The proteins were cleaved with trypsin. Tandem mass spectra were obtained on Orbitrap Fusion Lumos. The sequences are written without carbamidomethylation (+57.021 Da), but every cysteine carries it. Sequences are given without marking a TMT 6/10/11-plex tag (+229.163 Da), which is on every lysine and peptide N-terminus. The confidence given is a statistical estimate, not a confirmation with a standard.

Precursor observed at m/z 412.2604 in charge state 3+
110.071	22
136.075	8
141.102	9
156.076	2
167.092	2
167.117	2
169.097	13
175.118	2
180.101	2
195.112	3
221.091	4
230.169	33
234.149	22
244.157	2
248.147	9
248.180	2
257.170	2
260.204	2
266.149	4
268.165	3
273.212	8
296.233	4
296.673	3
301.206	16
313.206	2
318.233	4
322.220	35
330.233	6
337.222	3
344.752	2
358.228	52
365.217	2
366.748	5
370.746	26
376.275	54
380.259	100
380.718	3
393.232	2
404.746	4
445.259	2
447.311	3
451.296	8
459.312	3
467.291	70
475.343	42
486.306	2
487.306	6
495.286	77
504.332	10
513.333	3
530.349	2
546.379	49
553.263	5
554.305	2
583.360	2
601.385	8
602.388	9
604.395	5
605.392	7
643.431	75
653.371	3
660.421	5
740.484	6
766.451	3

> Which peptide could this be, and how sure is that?
AGHPPAVK (confidence 0.99)

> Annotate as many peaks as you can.
110.071,Imm-H
141.102,internal PA-CO
167.117,internal PP-CO
169.097,internal PA
195.112,internal PP
230.169,intact tag
248.147,b3 2+
266.149,internal PPA
268.165,internal PAV
273.212,a1
296.673,b4 2+
301.206,b1
322.220,y4 2+
330.233,a2
358.228,b2
365.217,internal PPAV
370.746,y5 2+
376.275,y1
380.718,b6 2+
467.291,a3
475.343,y2
495.286,b3
546.379,y3
643.431,y4
740.484,y5

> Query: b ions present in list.
b1, b2, b3, b4 and b6.

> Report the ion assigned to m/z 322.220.
The peak at m/z 322.220 belongs to y4 2+, i.e. the last 4 residues (PAVK), charge 2+.

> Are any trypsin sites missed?
None.